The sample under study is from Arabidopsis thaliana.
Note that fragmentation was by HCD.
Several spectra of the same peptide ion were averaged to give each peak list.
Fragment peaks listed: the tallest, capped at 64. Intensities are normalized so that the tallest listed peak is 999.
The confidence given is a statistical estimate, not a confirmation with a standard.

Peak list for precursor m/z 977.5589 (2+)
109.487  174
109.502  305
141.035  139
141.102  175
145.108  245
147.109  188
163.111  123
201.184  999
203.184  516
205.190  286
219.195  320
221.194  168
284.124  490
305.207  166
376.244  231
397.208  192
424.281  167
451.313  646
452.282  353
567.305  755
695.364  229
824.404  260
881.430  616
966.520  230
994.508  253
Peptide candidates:
  (+304.21)-FDQEGLPADLIK(+304.21) (99%)
Modified residues: an iTRAQ 8-plex tag on the N-terminus and an iTRAQ 8-plex tag on K12
Bonds covered: 7 of 11
Species: Arabidopsis thaliana
Ions assigned:
109.487  174 "?"
109.502  305 "?"
141.035  139 "?"
141.102  175 "?"
145.108  245 "?"
147.109  188 "?"
163.111  123 "?"
201.184  999 "?"
203.184  516 "?"
205.190  286 "?"
219.195  320 "?"
221.194  168 "?"
284.124  490 "internal-PAD"
305.207  166 "cleaved tag"
376.244  231 "?"
397.208  192 "internal-EGLP"
424.281  167 "a1"
451.313  646 "y1"
452.282  353 "b1"
567.305  755 "b2"
695.364  229 "b3"
824.404  260 "b4"
881.430  616 "b5"
966.520  230 "a6"
994.508  253 "b6"